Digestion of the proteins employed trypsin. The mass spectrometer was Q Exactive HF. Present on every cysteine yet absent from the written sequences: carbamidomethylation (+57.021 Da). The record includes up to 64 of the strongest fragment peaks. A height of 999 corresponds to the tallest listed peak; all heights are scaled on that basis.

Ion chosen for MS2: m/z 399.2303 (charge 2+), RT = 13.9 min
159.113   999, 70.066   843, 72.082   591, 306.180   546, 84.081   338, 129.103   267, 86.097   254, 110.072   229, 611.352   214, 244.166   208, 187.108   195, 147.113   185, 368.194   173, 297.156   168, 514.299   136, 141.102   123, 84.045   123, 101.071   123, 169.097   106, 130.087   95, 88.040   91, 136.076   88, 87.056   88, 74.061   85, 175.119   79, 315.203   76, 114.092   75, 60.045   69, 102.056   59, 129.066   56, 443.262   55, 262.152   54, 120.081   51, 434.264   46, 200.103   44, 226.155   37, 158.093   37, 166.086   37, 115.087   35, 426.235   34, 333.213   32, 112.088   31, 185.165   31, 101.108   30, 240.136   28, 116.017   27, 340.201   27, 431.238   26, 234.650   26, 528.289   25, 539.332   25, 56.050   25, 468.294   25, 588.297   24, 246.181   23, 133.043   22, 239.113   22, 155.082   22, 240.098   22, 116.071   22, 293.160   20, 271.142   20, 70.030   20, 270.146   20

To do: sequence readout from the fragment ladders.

Neutral mass 796.446 Da (precursor m/z 399.2303, 2+).

y series, read from the C-terminus, beginning at water plus a proton (19.018):
y1 147.113: +128.095 = K
y2 244.166: +97.053 = P
y3 315.203: +71.037 = A
y4 443.262: +128.059 = Q
y5 514.299: +71.037 = A
y6 611.352: +97.053 = P
Subtracting the last y ion from MH+: 186.10 = a gap that fits S + V (order open)

The steps fix [186.10]PAQAPK, where a mass stands for residues that they leave open.

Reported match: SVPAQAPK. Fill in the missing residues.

186.10: SV, 186.100 by calculation
The peptide's calculated mass is 796.444 Da.

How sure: 99%
Peak identities:
* 159.113 = a2
* 70.066 = imm(P)
* 72.082 = imm(V)
* 306.180 = y6++
* 84.081 = imm(K-NH3)
* 129.103 = y1-H2O
* 611.352 = y6
* 244.166 = y2
* 187.108 = b2
* 147.113 = y1
* 368.194 = int(PAQA)
* 297.156 = int(PAQ)
* 514.299 = y5
* 84.045 = imm(Q-NH3)
* 101.071 = imm(Q)
* 169.097 = b2-H2O
* 130.087 = y1-NH3
* 315.203 = y3
* 60.045 = a1
* 443.262 = y4
* 200.103 = int(AQ)
* 226.155 = y2-H2O
* 426.235 = y4-NH3
* 101.108 = imm(K)
* 271.142 = int(AQA)